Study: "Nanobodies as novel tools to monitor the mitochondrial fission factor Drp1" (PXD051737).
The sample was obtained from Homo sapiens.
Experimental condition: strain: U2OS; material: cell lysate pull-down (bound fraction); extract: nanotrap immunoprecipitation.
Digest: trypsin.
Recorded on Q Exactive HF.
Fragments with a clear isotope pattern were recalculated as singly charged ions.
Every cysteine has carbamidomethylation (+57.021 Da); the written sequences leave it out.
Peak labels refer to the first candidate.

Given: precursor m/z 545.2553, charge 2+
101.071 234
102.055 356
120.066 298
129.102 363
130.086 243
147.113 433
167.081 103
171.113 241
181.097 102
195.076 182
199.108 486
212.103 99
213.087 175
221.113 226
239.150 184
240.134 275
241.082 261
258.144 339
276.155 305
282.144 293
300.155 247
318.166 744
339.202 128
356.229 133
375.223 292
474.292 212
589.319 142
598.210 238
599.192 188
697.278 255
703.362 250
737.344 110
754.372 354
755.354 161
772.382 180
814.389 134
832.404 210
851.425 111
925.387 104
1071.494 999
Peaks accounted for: a1 = 101.071; imm. E = 102.055; y1-H2O = 129.102; y1-NH3 = 130.086; y1 = 147.113; b2-NH3 = 241.082; y2-H2O = 258.144; y2 = 276.155; y3 = 375.223; y4 = 474.292; y5 = 589.319; b5-H2O = 598.210; b5-NH3 = 599.192; b6-H2O = 697.278; y6 = 703.362; y7-H2O = 814.389; y7 = 832.404; b8-H2O = 925.387
Plausible peptides:
1) QEENDVVEK [99%]
Formula: C44H72N12O20
Calculated monoisotopic mass: 1088.4986 Da
Intensity explained: 44%
Cleavages seen: 7 of 8
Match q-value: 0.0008
Organism: Homo sapiens
Neutral mass: 1088.496 Da